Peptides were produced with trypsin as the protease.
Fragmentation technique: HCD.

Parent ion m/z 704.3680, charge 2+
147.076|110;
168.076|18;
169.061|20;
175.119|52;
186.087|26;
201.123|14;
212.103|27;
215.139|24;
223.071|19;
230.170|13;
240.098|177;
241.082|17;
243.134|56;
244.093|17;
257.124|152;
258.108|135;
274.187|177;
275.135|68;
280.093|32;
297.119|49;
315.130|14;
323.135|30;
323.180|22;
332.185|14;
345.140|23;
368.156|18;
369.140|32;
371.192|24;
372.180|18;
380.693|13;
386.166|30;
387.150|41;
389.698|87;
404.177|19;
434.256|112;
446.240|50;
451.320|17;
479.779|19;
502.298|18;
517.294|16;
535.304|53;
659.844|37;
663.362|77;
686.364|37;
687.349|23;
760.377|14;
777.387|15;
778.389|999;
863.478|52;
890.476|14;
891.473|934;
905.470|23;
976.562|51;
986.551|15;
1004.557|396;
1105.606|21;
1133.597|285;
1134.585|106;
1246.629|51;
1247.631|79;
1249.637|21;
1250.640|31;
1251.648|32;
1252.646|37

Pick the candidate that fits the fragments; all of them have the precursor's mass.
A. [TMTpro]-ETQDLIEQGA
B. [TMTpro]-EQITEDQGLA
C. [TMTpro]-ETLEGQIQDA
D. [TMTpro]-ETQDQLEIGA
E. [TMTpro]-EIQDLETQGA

Chosen: A ([TMTpro]-ETQDLIEQGA).

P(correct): 0.99
Assigned peaks: 147.076 = y2 | 275.135 = y3 | 404.177 = y4 | 434.256 = b1 | 535.304 = b2 | 663.362 = b3 | 778.389 = b4 | 891.473 = b5 | 1004.557 = b6 | 1133.597 = b7 | 257.124 = y3-18 | 258.108 = y3-17 | 386.166 = y4-18 | 387.150 = y4-17 | 517.294 = b2-18 | 760.377 = b4-18 | 986.551 = b6-18 | 863.478 = a5 | 976.562 = a6 | 1105.606 = a7 | 186.087 = internal-QG | 215.139 = internal-IE-28 | 243.134 = internal-IE | 244.093 = internal-QD | 297.119 = internal-EQG-18 | 315.130 = internal-EQG | 345.140 = internal-TQD | 371.192 = internal-IEQ